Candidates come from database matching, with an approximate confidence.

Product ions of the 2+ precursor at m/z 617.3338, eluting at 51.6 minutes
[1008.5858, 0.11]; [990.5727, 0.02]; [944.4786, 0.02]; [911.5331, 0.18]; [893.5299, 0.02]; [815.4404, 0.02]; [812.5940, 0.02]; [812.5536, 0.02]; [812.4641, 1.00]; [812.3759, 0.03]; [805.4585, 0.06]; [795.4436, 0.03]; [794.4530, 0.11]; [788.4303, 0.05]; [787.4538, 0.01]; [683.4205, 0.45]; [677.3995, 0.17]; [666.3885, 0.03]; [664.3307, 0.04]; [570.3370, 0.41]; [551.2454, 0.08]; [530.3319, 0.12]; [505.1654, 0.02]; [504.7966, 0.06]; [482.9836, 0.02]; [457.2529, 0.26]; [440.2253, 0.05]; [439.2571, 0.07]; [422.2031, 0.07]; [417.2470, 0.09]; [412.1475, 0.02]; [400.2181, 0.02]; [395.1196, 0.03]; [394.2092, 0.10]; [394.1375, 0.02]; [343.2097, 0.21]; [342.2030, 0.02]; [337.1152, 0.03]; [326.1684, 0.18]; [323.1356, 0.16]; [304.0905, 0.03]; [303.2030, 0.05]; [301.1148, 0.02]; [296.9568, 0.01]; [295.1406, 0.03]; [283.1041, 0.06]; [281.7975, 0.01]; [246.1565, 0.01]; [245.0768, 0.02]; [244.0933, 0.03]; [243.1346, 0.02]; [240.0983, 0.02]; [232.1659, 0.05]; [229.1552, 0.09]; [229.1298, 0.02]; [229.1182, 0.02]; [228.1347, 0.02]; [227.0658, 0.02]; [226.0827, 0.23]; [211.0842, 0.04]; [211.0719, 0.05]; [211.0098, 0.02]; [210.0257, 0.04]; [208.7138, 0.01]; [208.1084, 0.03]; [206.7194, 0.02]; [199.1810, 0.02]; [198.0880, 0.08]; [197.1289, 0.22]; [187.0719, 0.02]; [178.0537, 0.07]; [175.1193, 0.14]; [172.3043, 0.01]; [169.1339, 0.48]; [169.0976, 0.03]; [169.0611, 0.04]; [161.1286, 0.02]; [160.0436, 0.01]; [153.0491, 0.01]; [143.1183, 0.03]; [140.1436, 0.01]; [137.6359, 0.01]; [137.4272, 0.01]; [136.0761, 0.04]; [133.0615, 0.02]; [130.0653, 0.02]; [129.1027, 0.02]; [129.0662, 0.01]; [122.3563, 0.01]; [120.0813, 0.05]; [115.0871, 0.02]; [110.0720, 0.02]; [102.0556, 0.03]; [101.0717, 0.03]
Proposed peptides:
1. D[Dehydrated]QPVELLNPAR (0.90)
Chemical formula: C54H88N16O17
Calculated monoisotopic mass: 1232.6513 Da
Mass error: +1.4 ppm
Explained intensity: 70%
Backbone bonds with an ion: 9 of 10
Taxon: Homo sapiens
Residues the ladder does not order: D1-Q2
Peaks accounted for: [(175.1193, "y1"), (246.1565, "y2"), (343.2097, "y3"), (457.2529, "y4"), (570.3370, "y5"), (683.4205, "y6"), (812.4641, "y7"), (911.5331, "y8"), (1008.5858, "y9"), (504.7966, "y9^2"), (226.0827, "b2"), (323.1356, "b3"), (422.2031, "b4"), (551.2454, "b5"), (664.3307, "b6"), (229.1298, "y2-NH3"), (440.2253, "y4-NH3"), (666.3885, "y6-NH3"), (794.4530, "y7-H2O"), (795.4436, "y7-NH3"), (893.5299, "y8-H2O"), (990.5727, "y9-H2O"), (198.0880, "a2"), (295.1406, "a3"), (394.2092, "a4"), (169.0976, "internal-PA"), (169.1339, "internal-PV-CO"), (197.1289, "internal-PV"), (228.1347, "internal-LN"), (229.1182, "internal-VE"), (243.1346, "internal-EL"), (342.2030, "internal-VEL"), (439.2571, "internal-PVEL"), (101.0717, "immonium Q"), (102.0556, "immonium E")]

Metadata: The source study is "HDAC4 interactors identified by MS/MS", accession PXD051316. The sample under study is from Homo sapiens. The sample: strain: SK-LMS-1; material: cell lysate; genotype: HDAC4-GFP expression; treatment: HDAC4-GFP pull-down (GFP-Trap beads); extract: immunoprecipitate, in-gel trypsin digest; method: nano LC-MS/MS, Top20 data-dependent acquisition. Protease for the digest: trypsin. The spectra were recorded with HCD fragmentation.